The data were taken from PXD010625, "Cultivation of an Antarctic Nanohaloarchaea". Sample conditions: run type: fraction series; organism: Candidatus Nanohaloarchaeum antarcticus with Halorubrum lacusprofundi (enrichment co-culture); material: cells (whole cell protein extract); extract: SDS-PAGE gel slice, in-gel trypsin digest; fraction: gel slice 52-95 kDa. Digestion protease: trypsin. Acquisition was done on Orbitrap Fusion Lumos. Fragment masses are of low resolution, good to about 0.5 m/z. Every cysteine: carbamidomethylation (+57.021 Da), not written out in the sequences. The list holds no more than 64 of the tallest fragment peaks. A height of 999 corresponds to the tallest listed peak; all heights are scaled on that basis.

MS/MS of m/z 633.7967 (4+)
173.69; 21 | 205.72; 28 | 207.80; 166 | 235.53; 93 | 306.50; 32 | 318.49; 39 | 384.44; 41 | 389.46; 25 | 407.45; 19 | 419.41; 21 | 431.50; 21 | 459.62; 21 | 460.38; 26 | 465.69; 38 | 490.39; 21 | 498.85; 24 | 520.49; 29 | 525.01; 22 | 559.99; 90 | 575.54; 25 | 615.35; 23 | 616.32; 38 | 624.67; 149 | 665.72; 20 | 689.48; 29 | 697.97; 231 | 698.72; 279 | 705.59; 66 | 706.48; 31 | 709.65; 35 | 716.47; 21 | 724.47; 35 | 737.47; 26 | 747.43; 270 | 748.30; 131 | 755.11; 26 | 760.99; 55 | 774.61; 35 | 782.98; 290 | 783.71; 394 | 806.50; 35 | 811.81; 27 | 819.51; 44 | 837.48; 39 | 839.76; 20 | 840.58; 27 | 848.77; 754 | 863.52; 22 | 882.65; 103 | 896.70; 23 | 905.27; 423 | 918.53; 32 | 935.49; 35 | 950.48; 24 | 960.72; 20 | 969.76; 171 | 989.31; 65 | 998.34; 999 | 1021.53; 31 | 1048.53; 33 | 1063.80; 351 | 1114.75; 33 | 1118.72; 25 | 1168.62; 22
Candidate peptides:
1. AYATMGEIMAVFEAEHGTYRER (prob. 0.99)
Precursor error: +0.1 ppm
Share of listed intensity explained: 66%
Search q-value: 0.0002
Fragment assignments:
173.69; 21 "n/a" | 205.72; 28 "n/a" | 207.80; 166 "n/a" | 235.53; 93 "n/a" | 306.50; 32 "n/a" | 318.49; 39 "n/a" | 384.44; 41 "n/a" | 389.46; 25 "n/a" | 407.45; 19 "n/a" | 419.41; 21 "n/a" | 431.50; 21 "n/a" | 459.62; 21 "n/a" | 460.38; 26 "y3" | 465.69; 38 "n/a" | 490.39; 21 "n/a" | 498.85; 24 "n/a" | 520.49; 29 "n/a" | 525.01; 22 "n/a" | 559.99; 90 "y9^2+ or y14-H2O^3+" | 575.54; 25 "n/a" | 615.35; 23 "n/a" | 616.32; 38 "n/a" | 624.67; 149 "y10^2+" | 665.72; 20 "n/a" | 689.48; 29 "n/a" | 697.97; 231 "y11^2+" | 698.72; 279 "b13-H2O^2+" | 705.59; 66 "n/a" | 706.48; 31 "n/a" | 709.65; 35 "n/a" | 716.47; 21 "n/a" | 724.47; 35 "n/a" | 737.47; 26 "n/a" | 747.43; 270 "y12^2+" | 748.30; 131 "n/a" | 755.11; 26 "n/a" | 760.99; 55 "n/a" | 774.61; 35 "n/a" | 782.98; 290 "y13^2+" | 783.71; 394 "n/a" | 806.50; 35 "n/a" | 811.81; 27 "n/a" | 819.51; 44 "n/a" | 837.48; 39 "b8" | 839.76; 20 "n/a" | 840.58; 27 "n/a" | 848.77; 754 "y14^2+" | 863.52; 22 "n/a" | 882.65; 103 "n/a" | 896.70; 23 "n/a" | 905.27; 423 "y15^2+ or b17^2+" | 918.53; 32 "y7" | 935.49; 35 "n/a" | 950.48; 24 "b9-H2O" | 960.72; 20 "n/a" | 969.76; 171 "y16^2+" | 989.31; 65 "n/a" | 998.34; 999 "y17^2+" | 1021.53; 31 "b10-H2O" | 1048.53; 33 "n/a" | 1063.80; 351 "y18^2+" | 1114.75; 33 "n/a" | 1118.72; 25 "y9" | 1168.62; 22 "n/a"